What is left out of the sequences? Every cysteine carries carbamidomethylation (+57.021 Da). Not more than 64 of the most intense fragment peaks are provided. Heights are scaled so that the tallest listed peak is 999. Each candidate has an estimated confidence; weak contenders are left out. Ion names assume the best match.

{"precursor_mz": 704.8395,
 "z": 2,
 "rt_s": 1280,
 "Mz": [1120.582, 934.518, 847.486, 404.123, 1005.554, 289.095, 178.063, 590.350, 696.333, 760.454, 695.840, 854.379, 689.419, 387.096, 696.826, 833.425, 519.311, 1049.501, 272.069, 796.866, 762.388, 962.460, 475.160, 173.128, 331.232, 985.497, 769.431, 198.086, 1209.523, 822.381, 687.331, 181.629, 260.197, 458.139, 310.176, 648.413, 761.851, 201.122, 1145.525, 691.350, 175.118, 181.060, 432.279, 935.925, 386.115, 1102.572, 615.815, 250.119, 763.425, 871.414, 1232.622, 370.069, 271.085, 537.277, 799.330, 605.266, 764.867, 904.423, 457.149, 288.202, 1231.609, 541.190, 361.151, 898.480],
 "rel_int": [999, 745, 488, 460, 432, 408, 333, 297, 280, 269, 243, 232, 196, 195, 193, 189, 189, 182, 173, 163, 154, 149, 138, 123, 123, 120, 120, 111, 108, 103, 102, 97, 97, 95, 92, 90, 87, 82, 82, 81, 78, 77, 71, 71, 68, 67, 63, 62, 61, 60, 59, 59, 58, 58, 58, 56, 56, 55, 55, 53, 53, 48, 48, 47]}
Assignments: 260.197 y2, 331.232 y3, 432.279 y4, 519.311 y5, 590.350 y6, 689.419 y7, 760.454 y8, 847.486 y9, 934.518 y10, 1005.554 y11, 1120.582 y12, 289.095 b2, 404.123 b3, 475.160 b4, 1102.572 y12-H2O, 1231.609 y13-NH3, 615.815 y13-H2O++, 271.085 b2-H2O, 272.069 b2-NH3, 386.115 b3-H2O, 387.096 b3-NH3, 457.149 b4-H2O, 695.840 precursor-H2O++, 1232.622 y13-NH3 isotope
Leading candidate: CQDASSAVASTALK
P(correct): 0.99
Formula: C56H97N17O23S | Cleavages seen: 11 of 13 | Species: Saccharomyces cerevisiae

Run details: Species: Saccharomyces cerevisiae. Recorded for this sample: strain: BY4741; material: isolated vacuoles; genotype: vps35 deletion; time: stationary phase. The sample was digested using trypsin. MS/MS on Orbitrap Eclipse, fragmentation by HCD.